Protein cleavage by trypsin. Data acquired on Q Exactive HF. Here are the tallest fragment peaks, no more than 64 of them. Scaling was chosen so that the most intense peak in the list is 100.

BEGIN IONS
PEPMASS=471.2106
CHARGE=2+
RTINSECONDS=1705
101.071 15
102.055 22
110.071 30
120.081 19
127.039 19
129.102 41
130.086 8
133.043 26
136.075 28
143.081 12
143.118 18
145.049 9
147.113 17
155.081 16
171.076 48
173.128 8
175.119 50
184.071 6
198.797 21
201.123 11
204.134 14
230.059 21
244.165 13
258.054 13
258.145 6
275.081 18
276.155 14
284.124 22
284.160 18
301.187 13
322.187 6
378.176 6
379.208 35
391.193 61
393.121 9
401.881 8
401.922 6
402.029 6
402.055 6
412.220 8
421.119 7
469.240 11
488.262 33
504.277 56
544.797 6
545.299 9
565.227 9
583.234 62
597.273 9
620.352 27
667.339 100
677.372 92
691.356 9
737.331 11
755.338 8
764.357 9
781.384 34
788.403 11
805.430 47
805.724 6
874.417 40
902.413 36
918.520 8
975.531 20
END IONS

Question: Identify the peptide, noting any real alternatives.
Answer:
1. C[Carbamidomethyl]NYLSER (99%)

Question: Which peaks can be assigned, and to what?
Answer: 102.055 E immonium; 133.043 a1; 136.075 Y immonium; 175.119 y1; 258.054 b2-NH3; 275.081 b2; 391.193 y3; 421.119 b3-NH3; 504.277 y4; 667.339 y5; 764.357 y6-NH3; 781.384 y6